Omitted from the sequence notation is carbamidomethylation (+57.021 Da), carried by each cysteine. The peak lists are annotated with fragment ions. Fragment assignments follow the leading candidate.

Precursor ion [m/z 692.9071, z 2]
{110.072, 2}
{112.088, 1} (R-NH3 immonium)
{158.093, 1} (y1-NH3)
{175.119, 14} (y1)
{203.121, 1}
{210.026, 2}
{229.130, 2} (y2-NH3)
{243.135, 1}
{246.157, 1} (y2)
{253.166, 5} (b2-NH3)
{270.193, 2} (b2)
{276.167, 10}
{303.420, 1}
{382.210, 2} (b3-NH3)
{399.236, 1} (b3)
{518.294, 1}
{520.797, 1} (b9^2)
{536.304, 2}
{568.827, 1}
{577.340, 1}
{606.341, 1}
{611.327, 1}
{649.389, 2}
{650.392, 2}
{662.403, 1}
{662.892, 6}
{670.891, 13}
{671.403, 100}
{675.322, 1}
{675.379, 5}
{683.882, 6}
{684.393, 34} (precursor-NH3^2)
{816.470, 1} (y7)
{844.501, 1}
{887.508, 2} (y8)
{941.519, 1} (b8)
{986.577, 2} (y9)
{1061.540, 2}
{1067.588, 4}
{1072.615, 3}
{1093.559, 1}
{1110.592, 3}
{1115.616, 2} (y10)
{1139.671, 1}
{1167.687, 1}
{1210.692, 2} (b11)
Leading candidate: LREVASK[+43.0058]NVVAR (high, 90%)
Mods: carbamylation on K7
Elemental formula: C58H105N21O18
Theoretical neutral mass: 1383.7946 Da
Error: +3.6 ppm
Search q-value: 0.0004
Source protein: Glycine dehydrogenase (decarboxylating) (gcvP, A0A0S4KNF6)
Residues: 70-81
Neutral mass: 1383.800 Da

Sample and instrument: Sampled organism(s): Candidatus Nitrospira inopinata. Proteolytic enzyme: trypsin. Note that the data were acquired on Q Exactive HF with HCD fragmentation.